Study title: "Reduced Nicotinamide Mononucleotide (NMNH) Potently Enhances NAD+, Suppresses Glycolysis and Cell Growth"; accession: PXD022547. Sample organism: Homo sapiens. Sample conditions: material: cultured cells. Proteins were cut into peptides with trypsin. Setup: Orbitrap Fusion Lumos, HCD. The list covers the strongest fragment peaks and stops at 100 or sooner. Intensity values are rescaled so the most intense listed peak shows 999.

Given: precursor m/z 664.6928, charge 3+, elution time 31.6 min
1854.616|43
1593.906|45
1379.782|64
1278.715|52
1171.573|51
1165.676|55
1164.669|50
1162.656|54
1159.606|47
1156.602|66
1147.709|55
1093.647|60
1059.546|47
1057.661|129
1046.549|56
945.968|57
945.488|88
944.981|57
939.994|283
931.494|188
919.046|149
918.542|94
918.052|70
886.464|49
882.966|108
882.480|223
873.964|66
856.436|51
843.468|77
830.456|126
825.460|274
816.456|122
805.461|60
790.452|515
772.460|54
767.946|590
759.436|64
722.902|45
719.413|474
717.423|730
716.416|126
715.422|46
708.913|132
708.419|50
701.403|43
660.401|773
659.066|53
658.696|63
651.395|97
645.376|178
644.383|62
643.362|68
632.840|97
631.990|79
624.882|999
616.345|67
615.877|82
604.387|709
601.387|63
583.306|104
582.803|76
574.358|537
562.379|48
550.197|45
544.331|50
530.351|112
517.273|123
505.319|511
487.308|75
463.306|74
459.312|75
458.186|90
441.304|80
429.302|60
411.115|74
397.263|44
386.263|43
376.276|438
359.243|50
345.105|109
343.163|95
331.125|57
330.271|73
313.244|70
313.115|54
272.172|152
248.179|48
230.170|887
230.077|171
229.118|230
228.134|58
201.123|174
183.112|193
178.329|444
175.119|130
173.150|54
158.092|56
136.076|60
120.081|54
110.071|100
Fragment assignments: 376.276 = y1 +K(tmt); 505.319 = y2 +E; 604.387 = y3 +V; 719.413 = y4 +D; 790.452 = y5 +A; 1147.709 = y6 +K(tmt); 574.358 = y6(2+); 624.882 = y7(2+) +T; 660.401 = y8(2+) +A; 717.423 = y9(2+) +N; 767.946 = y10(2+) +T; 825.460 = y11(2+) +D; 882.480 = y12(2+) +N; 939.994 = y13(2+) +D; 229.118 = b2 +LD; 343.163 = b3 +N; 458.186 = b4 +D; 487.308 = y2-H2O; 701.403 = y4-H2O; 615.877 = y7-H2O(2+); 651.395 = y8-H2O(2+); 708.419 = y9-H2O(2+); 708.913 = y9-NH3(2+); 759.436 = y10-NH3(2+); 816.456 = y11-H2O(2+); 873.964 = y12-NH3(2+); 201.123 = a2; 658.696 = parent-H2O(3+); 230.077 = internal DN; 313.115 = internal NDT-H2O; 331.125 = internal NDT; 345.105 = internal DND; 429.302 = internal K(tmt)A; 441.304 = internal TK(tmt)-H2O; 459.312 = internal TK(tmt); 530.351 = internal ATK(tmt); 544.331 = internal K(tmt)AD; 601.387 = internal ATK(tmt)A; 645.376 = internal TK(tmt)AD; 230.170 = tag ion
Matches:
1. LDNDTNATK(tmt)ADVEK(tmt)	confident
Theoretical neutral mass: 1991.0577 Da; Taxon: Homo sapiens; Residues whose order the peaks leave open: none